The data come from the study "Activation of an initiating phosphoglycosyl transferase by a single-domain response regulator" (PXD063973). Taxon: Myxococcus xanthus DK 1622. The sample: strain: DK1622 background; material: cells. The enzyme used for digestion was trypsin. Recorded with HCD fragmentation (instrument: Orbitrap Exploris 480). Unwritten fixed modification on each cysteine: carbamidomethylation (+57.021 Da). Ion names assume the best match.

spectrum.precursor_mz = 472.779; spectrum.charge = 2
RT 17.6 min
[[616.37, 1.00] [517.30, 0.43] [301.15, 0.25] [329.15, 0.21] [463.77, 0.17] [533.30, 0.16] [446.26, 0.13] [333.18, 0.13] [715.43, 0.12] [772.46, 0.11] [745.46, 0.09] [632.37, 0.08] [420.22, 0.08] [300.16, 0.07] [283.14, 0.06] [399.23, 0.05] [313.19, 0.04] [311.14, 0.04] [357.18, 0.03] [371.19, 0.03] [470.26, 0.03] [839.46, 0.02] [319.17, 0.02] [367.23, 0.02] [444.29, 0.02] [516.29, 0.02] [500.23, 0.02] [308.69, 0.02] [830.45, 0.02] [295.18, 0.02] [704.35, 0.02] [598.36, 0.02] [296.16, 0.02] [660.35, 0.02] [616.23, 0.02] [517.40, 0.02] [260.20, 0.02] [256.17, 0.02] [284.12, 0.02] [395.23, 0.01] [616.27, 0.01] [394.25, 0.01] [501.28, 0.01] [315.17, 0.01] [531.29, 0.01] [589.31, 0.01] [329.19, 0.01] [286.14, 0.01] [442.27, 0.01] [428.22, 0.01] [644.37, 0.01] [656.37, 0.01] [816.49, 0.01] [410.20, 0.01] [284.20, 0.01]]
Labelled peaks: [(319.17, "y3+"), (420.22, "y4+"), (533.30, "y5+"), (632.37, "y6+"), (745.46, "y7+"), (816.49, "y8+"), (313.19, "b3+"), (295.18, "b3-H2O+"), (296.16, "b3-NH3+"), (394.25, "b4-H2O+"), (395.23, "b4-NH3+"), (463.77, "prec-H2O++")]
Leading candidate: QALVLTGSR
Est. probability: 99%
Alternatives: none close
Calculated mass: 943.5451 Da | Explained intensity: 19% | Cleavages seen: 6 of 8 | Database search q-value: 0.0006 | Protein match: Isopentenyl-diphosphate delta-isomerase (fni, Q1D2E7) | Residues: 321-329 | Taxon: Myxococcus xanthus | Order taken from the database: G7-R9
Probable second peptide in the scan: DGGVVALDAK/2 at m/z 472.75, with b4+ 329.15, y3+ 333.18, b5+ 428.22, y4+ 446.26, y5+ 517.30, y6+ 616.37, y7+ 715.43, y8+ 772.46